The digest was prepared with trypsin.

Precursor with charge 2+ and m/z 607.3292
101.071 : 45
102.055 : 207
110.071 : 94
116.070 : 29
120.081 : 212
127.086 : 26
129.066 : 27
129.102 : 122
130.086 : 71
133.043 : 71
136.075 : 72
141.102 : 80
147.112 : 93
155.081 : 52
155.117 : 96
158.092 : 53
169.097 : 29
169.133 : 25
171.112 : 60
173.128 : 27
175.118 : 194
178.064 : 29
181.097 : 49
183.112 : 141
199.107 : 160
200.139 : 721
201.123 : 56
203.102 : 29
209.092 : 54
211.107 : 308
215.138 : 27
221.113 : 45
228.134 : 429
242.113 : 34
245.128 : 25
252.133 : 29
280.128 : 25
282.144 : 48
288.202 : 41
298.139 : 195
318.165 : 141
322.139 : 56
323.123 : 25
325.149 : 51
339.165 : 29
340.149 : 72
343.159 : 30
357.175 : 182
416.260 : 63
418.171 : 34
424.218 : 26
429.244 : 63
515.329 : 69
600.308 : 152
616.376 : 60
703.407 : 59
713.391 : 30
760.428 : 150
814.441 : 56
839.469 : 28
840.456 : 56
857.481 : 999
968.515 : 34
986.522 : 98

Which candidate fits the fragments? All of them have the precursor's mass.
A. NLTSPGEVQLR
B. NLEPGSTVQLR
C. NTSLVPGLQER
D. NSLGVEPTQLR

Answer: B
How many b and y ions match? 6 for A, 12 for B, 1 for C and 4 for D.

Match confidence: 99%
Labelled peaks: 175.118 y1+; 288.202 y2+; 416.260 y3+; 515.329 y4+; 616.376 y5+; 703.407 y6+; 760.428 y7+; 857.481 y8+; 429.244 y8++; 986.522 y9+; 228.134 b2+; 357.175 b3+; 158.092 y1-NH3+; 839.469 y8-H2O+; 840.456 y8-NH3+; 968.515 y9-H2O+; 211.107 b2-NH3+; 339.165 b3-H2O+; 340.149 b3-NH3+; 200.139 a2+; 127.086 int. PG-CO; 155.081 int. PG; 173.128 int. TV-CO; 183.112 int. TV-H2O; 201.123 int. TV; 242.113 int. PGS; 343.159 int. PGST; 101.071 immonium Q; 102.055 immonium E